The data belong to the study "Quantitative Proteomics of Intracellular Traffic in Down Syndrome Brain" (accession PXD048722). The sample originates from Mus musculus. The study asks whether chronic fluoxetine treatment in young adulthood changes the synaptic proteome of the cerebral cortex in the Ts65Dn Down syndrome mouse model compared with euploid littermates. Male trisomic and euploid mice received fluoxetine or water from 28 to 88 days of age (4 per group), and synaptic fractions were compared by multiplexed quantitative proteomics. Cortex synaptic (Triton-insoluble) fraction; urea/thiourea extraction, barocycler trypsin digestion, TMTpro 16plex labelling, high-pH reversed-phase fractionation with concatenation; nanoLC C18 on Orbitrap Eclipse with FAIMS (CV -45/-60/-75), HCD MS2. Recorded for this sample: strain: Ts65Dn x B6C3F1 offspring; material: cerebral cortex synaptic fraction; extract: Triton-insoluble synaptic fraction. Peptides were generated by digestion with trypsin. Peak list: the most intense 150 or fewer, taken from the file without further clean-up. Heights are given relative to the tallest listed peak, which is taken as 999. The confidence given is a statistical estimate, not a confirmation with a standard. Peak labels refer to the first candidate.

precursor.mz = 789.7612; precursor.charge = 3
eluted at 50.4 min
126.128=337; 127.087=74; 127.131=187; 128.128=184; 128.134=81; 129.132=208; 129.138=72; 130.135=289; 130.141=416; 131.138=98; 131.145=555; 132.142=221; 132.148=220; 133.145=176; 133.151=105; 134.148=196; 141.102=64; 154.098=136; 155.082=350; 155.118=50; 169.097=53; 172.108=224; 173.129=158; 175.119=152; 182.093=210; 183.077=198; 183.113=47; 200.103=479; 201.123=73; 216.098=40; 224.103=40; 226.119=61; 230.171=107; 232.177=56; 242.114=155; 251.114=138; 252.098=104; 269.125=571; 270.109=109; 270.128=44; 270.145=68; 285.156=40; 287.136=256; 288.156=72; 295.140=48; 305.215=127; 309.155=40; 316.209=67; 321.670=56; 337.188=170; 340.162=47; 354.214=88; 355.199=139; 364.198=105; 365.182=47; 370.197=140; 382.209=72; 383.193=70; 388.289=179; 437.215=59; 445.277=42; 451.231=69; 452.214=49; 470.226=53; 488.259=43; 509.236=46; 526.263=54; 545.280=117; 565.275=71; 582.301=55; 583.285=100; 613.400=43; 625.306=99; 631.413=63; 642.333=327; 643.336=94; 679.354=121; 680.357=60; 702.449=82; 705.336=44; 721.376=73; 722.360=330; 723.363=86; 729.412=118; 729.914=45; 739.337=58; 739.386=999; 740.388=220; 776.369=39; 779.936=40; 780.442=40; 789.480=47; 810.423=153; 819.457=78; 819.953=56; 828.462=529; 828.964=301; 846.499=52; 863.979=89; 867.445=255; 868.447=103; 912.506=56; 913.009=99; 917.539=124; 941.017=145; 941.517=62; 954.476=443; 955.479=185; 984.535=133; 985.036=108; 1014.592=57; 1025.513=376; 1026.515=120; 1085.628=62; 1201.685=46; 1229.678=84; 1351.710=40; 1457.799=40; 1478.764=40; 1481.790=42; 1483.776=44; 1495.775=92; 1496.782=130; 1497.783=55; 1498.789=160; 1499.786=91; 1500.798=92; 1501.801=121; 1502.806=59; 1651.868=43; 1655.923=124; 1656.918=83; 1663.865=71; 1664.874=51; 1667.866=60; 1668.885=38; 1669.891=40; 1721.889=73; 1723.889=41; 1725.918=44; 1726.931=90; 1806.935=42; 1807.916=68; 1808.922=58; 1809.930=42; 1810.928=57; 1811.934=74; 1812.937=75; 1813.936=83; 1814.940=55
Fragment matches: 175.119 = y1 +R, 488.259 = y4 +GQQ, 545.280 = y5 +G, 642.333 = y6 +P, 321.670 = y6^2, 739.386 = y7 +P, 370.197 = y7^2, 810.423 = y8 +A, 867.445 = y9 +G, 954.476 = y10 +S, 1025.513 = y11 +A, 729.412 = y12^2 +K(+304.21), 779.936 = y13^2 +T, 1655.923 = y14 +P, 828.462 = y14^2, 863.979 = y15^2 +A, 912.506 = y16^2 +P, 941.017 = y17^2 +G, 984.535 = y18^2 +S, 200.103 = b2 +QA, 287.136 = b3 +S, 625.306 = y6-17, 722.360 = y7-17, 819.457 = y14-18^2, 182.093 = b2-18, 183.077 = b2-17, 269.125 = b3-18, 270.109 = b3-17, 382.209 = b4-18, 383.193 = b4-17, 470.226 = b5-17, 526.263 = b6-18, 172.108 = a2, 127.087 = internal GP-28, 141.102 = internal PA-28, 155.082 = internal GP, 169.097 = internal PA, 173.129 = internal SI-28, 183.113 = internal SI-18, 201.123 = internal SI, 216.098 = internal ASG, 224.103 = internal SGP-18, 226.119 = internal GPA, 242.114 = internal SGP, 270.145 = internal APT, 288.156 = internal SIS, 309.155 = internal PPGG, 340.162 = internal PGGQ, 355.199 = internal ISGP, 437.215 = internal PPGGQ, 565.275 = internal PPGGQQ, 613.400 = internal PTK(+304.21)-18, 631.413 = internal PTK(+304.21), 702.449 = internal APTK(+304.21), 789.480 = internal PTK(+304.21)AS, 846.499 = internal PTK(+304.21)ASG, 305.215 = cleaved tag, 126.128 = tag reporter, 127.131 = tag reporter, 128.128 = tag reporter, 128.134 = tag reporter, 129.132 = tag reporter, 129.138 = tag reporter, 130.135 = tag reporter, 130.141 = tag reporter, 131.138 = tag reporter, 131.145 = tag reporter, 132.142 = tag reporter, 132.148 = tag reporter, 133.145 = tag reporter, 133.151 = tag reporter, 134.148 = tag reporter, 270.128 = b3-18+i, 643.336 = y6+i, 723.363 = y7-17+i, 729.914 = y12^2+i, 740.388 = y7+i, 780.442 = y13^2+i, 819.953 = y14-18^2+i, 828.964 = y14^2+i, 868.447 = y9+i, 913.009 = y16^2+i, 941.517 = y17^2+i, 955.479 = y10+i, 985.036 = y18^2+i, 1026.515 = y11+i, 1656.918 = y14+i
Likeliest peptide: QASISGPAPTK(+304.21)ASGAPPGGQQR - secure, 99%
Formula: C94[13C]7H168N30[15N]2O33; Theoretical neutral mass: 2366.2627 Da; Bond coverage: 18 of 21; Protein: Synapsin-1 (Syn1, O88935); Organism: Mus musculus; Residues whose order the peaks leave open: Q1-A2, G19-Q21